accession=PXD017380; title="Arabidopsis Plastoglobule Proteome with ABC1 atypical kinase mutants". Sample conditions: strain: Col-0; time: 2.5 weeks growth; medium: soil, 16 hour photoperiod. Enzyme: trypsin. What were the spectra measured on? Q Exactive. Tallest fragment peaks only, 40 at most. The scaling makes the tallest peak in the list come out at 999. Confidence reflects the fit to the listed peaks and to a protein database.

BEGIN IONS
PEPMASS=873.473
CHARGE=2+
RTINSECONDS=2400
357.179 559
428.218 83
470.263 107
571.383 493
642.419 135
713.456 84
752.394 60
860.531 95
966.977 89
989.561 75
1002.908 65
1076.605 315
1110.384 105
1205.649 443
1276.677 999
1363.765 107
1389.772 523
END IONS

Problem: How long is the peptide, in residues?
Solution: Length: 16 residues.

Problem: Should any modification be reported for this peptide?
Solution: No, none to report.

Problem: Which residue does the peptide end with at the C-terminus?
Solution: K (lysine).

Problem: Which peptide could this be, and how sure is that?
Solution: NEILAESEFAAPTIIK
P(correct): 0.99

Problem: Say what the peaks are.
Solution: y5 = 571.383, y6 = 642.419, y7 = 713.456, y8 = 860.531, y9 = 989.561, y10 = 1076.605, y11 = 1205.649, y12 = 1276.677, y13 = 1389.772, b3 = 357.179, b4 = 470.263

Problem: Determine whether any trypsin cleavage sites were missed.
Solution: None were missed.